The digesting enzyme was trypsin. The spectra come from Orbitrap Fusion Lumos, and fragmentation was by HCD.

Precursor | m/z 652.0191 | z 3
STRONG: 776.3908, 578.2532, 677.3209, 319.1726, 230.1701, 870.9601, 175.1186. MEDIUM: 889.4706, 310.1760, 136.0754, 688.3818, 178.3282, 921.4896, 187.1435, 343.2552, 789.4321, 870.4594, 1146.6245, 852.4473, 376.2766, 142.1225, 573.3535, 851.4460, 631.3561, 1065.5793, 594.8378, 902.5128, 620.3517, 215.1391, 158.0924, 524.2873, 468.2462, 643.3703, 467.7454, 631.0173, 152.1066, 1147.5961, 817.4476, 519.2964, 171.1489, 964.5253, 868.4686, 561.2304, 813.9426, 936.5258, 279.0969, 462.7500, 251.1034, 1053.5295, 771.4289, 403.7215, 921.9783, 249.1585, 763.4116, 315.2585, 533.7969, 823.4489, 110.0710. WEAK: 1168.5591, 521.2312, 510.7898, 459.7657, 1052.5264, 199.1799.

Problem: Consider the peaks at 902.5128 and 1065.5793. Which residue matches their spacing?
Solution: The gap equals 163.0665 and corresponds to tyrosine (Y), which has a residue mass of 163.0633.

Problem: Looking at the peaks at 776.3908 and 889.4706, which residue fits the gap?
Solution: The observed gap, 113.0798, agrees with the residue mass of leucine or isoleucine (L/I), 113.0841.

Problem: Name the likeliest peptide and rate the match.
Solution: LTGGTK[TMT6plex]DYIVVGSDSGR - very high, 99%

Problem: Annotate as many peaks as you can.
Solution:
136.0754,immonium Y
158.0924,y1-NH3
175.1186,y1
187.1435,a2
215.1391,b2
230.1701,tag ion
251.1034,internal DY-CO
279.0969,internal DY
319.1726,y3
521.2312,y5
524.2873,b8-H2O^2
561.2304,y6-NH3
573.3535,internal GGTK[TMT6plex]
578.2532,y6
677.3209,y7
776.3908,y8
870.4594,y15^2
889.4706,y9
902.5128,b7
1065.5793,b8

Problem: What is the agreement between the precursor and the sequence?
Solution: The mass error is -0.8 ppm, as the calculated m/z is 652.0196.

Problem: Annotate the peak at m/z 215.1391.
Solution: The peak at m/z 215.1391 is assigned to b2, which represents the first 2 residues (LT), charge 1+.

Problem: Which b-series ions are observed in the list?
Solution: b2, b7 and b8.

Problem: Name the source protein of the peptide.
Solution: Splicing factor 3B subunit 3 (SF3B3, Q15393), residues 70 to 86.